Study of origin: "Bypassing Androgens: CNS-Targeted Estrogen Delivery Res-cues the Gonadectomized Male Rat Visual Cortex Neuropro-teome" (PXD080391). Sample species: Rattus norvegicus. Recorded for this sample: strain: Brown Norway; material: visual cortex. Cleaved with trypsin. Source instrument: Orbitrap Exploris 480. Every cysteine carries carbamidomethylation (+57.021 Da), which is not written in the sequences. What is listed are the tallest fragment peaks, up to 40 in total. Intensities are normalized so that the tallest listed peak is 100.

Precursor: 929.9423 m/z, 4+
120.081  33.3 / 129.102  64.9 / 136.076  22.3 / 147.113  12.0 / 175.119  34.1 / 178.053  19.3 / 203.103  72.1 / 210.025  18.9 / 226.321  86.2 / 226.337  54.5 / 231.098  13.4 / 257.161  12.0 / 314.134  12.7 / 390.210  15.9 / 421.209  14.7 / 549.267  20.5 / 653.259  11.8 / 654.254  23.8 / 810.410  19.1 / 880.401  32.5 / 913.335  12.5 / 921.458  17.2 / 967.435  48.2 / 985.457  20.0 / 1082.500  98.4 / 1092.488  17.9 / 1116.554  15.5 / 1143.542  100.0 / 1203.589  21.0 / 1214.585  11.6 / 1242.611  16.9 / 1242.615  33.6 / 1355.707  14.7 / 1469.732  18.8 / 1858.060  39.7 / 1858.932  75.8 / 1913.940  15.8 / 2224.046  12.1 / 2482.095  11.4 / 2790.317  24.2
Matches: {"VGGAKPAGGDFGEVLNSTANATSTTTTEPPPEQTTESP": 0.60}
Observed mass: 3715.740 Da
Matched peaks: F immonium 120.081; a2 129.102; y2 203.103; int. TE 231.098; int. GAK 257.161; y3-H2O 314.134; int. EPPP 421.209; int. PPPEQ 549.267; b10 810.410; y9-H2O 967.435; y10 1082.500; b13 1143.542; b14 1242.611; b15 1355.707; b16 1469.732; b21 1913.940